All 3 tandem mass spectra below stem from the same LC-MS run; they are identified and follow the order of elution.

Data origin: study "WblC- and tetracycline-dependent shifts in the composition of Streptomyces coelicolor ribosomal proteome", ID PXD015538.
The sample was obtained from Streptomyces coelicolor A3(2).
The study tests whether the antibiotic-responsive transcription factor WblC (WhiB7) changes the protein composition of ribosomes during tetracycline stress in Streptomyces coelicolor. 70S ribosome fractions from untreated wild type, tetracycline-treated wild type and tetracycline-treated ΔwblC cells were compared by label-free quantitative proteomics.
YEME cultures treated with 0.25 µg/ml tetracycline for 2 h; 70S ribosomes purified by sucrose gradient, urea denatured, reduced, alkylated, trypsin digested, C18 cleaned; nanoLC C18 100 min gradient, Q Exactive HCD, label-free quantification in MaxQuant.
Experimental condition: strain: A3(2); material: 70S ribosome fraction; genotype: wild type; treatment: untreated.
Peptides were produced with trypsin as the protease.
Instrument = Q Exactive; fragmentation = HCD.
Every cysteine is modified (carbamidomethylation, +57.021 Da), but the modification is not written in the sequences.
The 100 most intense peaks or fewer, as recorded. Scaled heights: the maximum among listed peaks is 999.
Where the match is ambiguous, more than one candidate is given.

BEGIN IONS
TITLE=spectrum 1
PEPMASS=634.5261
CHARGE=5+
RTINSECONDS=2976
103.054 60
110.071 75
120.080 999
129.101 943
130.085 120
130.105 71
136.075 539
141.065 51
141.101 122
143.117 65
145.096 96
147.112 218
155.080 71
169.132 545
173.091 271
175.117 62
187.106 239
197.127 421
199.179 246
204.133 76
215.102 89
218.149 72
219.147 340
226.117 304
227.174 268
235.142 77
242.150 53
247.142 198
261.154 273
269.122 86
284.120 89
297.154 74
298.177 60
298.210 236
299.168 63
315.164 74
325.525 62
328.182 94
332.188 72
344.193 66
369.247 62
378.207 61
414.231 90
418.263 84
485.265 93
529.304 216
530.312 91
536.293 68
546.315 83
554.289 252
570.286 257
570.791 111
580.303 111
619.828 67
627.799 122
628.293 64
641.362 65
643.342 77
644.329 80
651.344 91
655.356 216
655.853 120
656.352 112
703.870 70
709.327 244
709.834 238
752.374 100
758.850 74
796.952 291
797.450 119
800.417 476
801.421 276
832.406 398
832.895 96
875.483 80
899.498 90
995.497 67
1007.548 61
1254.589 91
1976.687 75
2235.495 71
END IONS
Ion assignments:
Imm-F: 120.080
y1-18: 129.101
y1-17: 130.085
y1-18 iso1: 130.105
Imm-Y: 136.075
y1: 147.112
a2: 187.106
y2: 204.133
b2: 215.102
y3: 261.154
internal GEP: 284.120
y4-17: 315.164
y4: 332.188
internal PVF: 344.193
b4: 414.231
b5: 485.265
y12^2: 570.286
y12^2 iso1: 570.791
y6: 580.303
b13^2: 619.828
y13^2: 627.799
y19^3: 644.329
y7: 651.344
b14^2: 655.356
b14^2 iso1: 655.853
b14^2 iso2: 656.352
b15^2: 703.870
y14^2: 709.327
y14^2 iso1: 709.834
y8: 752.374
y15^2: 758.850
y16^2: 832.406
y10: 995.497
y13: 1254.589
What it could be:
#1 VDKAATAVKGEPAAPVFVYDSGDKTAFTAGGK (confidence 99%)
Precursor neutral mass: 3167.594 Da
Residues the ladder does not order: V1-D2, K3-A4, T6-A13, S21-G22, D23-K24, F27-T28

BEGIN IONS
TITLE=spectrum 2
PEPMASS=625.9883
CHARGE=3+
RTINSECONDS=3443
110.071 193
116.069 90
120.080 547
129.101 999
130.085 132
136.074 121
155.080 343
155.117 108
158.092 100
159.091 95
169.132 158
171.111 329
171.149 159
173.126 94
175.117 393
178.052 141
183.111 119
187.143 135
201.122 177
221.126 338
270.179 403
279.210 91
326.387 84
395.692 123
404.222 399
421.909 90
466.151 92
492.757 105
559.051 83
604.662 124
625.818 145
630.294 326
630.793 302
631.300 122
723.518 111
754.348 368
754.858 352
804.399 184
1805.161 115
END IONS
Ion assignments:
Imm-F: 120.080
internal PG: 155.080
y1-17: 158.092
b2: 171.111
internal VT-28: 173.126
y1: 175.117
internal VT-18: 183.111
internal VT: 201.122
b3: 270.179
y6^2: 395.692
y3: 404.222
y11^2: 630.294
y11^2 iso1: 630.793
y11^2 iso2: 631.300
y13^2: 754.348
What it could be:
#1 IGVVTFPGSLDDRDTQR (confidence 90%)
Precursor neutral mass: 1874.943 Da
Residues the ladder does not order: I1-G2, T5-F6, P7-D11, D12-D14, T15-Q16

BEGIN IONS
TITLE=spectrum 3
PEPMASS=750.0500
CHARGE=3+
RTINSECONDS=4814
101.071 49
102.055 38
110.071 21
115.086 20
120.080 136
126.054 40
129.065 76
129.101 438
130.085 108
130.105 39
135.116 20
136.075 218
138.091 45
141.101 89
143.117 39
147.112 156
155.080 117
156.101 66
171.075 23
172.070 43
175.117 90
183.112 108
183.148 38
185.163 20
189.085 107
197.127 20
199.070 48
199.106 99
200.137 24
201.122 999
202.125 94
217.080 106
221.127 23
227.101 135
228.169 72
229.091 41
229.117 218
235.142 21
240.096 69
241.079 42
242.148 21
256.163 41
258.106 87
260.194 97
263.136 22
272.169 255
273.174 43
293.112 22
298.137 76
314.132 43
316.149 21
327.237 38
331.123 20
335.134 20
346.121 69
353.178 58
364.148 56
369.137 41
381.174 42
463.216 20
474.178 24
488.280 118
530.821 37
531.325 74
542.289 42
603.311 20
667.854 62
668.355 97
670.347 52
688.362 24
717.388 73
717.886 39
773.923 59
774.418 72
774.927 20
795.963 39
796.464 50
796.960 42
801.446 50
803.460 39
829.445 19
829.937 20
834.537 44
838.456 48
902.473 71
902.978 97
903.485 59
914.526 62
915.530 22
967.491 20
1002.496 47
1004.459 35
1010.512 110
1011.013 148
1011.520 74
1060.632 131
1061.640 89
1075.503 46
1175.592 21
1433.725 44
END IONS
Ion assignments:
Imm-Q: 101.071
Imm-E: 102.055
y1-18: 129.101
y1-17: 130.085
y1-18 iso1: 130.105
Imm-Y: 136.075
y1: 147.112
a2: 201.122
a2 iso1: 202.125
b2: 229.117
y2: 260.194
b3-18: 298.137
b3: 316.149
internal SEE: 346.121
internal SEEQ: 474.178
y4: 488.280
y5: 603.311
y11^2: 667.854
y11^2 iso1: 668.355
y12^2: 717.388
y12^2 iso1: 717.886
y13^2: 773.923
y14-17^2: 829.445
y15^2: 902.473
y15^2 iso1: 902.978
y15^2 iso2: 903.485
y17^2: 1010.512
y17^2 iso1: 1011.013
y17^2 iso2: 1011.520
What it could be:
#1 DLSEEQLVAIREYVDNNIK (confidence 99%)
Precursor neutral mass: 2247.128 Da
Residues the ladder does not order: D1-L2, E5-Q6, A9-V14